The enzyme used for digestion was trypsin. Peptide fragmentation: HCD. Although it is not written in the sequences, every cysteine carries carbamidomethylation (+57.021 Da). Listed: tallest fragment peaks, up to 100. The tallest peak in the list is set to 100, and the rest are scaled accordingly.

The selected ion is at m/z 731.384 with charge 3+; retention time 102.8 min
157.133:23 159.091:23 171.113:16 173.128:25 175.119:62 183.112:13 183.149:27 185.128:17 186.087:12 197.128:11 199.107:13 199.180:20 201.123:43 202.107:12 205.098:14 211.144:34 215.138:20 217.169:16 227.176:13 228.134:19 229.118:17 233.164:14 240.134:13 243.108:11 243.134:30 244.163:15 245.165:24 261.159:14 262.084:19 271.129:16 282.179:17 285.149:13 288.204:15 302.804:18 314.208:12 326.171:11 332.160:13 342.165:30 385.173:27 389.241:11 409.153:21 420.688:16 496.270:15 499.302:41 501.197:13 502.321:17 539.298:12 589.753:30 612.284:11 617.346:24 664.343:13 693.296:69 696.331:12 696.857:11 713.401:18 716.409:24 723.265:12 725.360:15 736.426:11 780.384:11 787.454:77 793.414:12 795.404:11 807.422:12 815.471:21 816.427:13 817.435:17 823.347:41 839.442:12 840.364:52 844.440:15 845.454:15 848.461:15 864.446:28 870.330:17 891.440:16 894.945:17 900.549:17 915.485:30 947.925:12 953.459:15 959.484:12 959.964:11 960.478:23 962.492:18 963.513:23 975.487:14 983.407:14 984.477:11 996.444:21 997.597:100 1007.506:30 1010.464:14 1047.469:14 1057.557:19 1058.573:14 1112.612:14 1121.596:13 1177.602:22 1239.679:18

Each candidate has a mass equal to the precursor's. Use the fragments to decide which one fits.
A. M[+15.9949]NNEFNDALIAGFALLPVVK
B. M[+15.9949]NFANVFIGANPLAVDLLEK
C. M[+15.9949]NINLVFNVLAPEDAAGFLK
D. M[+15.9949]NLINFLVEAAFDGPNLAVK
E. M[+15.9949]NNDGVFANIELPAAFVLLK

Option: B; peptide: M[+15.9949]NFANVFIGANPLAVDLLEK. For the b and y ions, the match counts are 2 for A, 15 for B, 2 for C, 1 for D and 1 for E.

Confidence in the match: 0.99
Matched peaks:
internal GAN: 243.108
b2+: 262.084
internal PLA: 282.179
y3+: 389.241
b3+: 409.153
internal PLAVD: 496.270
y9++: 499.302
y4+: 502.321
y5+: 617.346
b6+: 693.296
y6+: 716.409
y7+: 787.454
b7-NH3+: 823.347
b7+: 840.364
y16-NH3++: 848.461
y8+: 900.549
b8+: 953.459
y9+: 997.597
b9+: 1010.464
y12+: 1239.679